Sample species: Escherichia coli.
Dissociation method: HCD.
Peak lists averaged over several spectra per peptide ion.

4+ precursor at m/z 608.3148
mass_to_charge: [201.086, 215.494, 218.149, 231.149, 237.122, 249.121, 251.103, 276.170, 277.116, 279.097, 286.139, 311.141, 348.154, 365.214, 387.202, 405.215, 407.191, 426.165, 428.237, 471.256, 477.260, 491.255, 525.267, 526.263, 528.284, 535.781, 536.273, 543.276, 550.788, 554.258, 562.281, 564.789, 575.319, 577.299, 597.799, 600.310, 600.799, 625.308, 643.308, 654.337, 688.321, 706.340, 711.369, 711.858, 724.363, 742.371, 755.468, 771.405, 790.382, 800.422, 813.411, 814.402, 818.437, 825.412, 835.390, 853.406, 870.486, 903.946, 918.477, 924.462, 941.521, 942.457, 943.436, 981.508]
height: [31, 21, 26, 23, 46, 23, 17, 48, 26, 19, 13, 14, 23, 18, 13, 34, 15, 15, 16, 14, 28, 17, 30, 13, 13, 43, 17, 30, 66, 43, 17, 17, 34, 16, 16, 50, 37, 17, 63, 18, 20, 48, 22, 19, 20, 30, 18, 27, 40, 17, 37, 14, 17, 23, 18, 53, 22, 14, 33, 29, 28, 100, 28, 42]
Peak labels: y9++ at 562.28, y10++ +A at 597.80, y11++ +L at 654.34, b5+ at 525.27, b7+ +VS at 711.37, b5+ M+1 at 526.26
Rank 1: IQGEPVSGQLNLAGSFDRKEER
Estimated confidence: 0.90
Modified residues: none | Molecular formula: C103H168N32O36 | Source protein: Translocation and assembly module subunit TamB (tamB, P39321) | Position in protein: 644-665